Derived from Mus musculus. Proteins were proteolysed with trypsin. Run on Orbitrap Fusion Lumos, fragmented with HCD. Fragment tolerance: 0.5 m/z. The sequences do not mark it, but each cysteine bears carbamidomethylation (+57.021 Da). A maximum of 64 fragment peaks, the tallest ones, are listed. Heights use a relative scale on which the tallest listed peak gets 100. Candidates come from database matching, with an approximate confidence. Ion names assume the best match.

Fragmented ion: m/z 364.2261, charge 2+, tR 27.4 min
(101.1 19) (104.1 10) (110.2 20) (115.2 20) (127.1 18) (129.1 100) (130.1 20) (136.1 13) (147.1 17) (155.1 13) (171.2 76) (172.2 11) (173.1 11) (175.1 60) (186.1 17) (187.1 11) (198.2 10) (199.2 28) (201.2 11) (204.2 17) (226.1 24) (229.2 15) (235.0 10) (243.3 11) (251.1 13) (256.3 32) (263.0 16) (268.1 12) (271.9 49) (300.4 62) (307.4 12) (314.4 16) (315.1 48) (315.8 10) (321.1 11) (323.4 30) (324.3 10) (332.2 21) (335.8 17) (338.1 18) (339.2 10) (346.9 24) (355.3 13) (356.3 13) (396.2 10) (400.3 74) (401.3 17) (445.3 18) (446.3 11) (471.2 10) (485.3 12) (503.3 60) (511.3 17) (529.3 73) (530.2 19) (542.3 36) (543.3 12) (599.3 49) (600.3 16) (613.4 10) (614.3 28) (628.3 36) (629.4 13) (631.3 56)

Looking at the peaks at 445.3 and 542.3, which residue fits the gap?
A gap of 97.0 fits proline (P), residue mass 97.1.

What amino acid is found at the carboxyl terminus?
The residue is lysine (K).

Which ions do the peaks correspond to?
147.1 (y1+ +K), 204.2 (y2+ +G), 332.2 (y3+ +K), 445.3 (y4+ +L), 542.3 (y5+ +P), 271.9 (y5++), 599.3 (y6+ +G), 300.4 (y6++), 335.8 (y7++ +A), 129.1 (b2+ +GA), 396.2 (b5+ +GPL), 101.1 (a2+), 186.1 (b3+ or y2-H2O+), 355.3 (precursor-H2O++), 543.3 (y5+ 13C), 600.3 (y6+ 13C)

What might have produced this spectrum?
GAGPLKGK [99%]

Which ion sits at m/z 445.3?
It is y4+ at m/z 445.3: the last 4 residues (LKGK), charge 1+.

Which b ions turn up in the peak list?
b2 and b5.